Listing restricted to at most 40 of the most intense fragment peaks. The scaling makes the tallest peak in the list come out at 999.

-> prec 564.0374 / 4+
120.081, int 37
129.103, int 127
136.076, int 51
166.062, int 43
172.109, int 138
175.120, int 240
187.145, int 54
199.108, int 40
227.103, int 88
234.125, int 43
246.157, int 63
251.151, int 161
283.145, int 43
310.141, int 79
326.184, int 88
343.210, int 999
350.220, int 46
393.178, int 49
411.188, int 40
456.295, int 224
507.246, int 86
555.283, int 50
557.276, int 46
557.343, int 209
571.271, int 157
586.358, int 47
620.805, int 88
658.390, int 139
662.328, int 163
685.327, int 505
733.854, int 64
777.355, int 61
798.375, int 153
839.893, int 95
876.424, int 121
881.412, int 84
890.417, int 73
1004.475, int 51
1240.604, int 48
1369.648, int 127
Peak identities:
m/z 343.210: y3
m/z 685.327: b12++
m/z 175.120: y1
m/z 456.295: y4
m/z 557.343: y5
m/z 571.271: b10++
m/z 798.375: b14++
m/z 658.390: y6
m/z 172.109: y3++
m/z 1369.648: b12
m/z 839.893: b15-H2O++
m/z 227.103: EP internal
m/z 326.184: y3-NH3
m/z 620.805: b11++
m/z 890.417: b16-H2O++
m/z 733.854: b13++
m/z 246.157: y2
m/z 1004.475: b9
m/z 1240.604: b11
m/z 586.358: b6
m/z 199.108: EP-CO internal
Leading candidate: KGVSTLC[+57.0215]EEHVEPETTLPAR
ID confidence: very strong
Elemental formula: C95H157N27O34S | Calculated monoisotopic mass: 2252.1107 Da | Cleavages seen: 12 of 19 | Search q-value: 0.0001 | Order taken from the database: K1-L6, C7-E9

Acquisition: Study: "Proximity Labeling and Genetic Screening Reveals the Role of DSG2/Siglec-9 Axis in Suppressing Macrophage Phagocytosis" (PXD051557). The sample analysed here came from Homo sapiens. Experimental condition: strain: A375 melanoma cell line; material: cells; extract: streptavidin enrichment of biotinylated proteins. Protease used: trypsin. Spectra were recorded on Q Exactive using HCD fragmentation.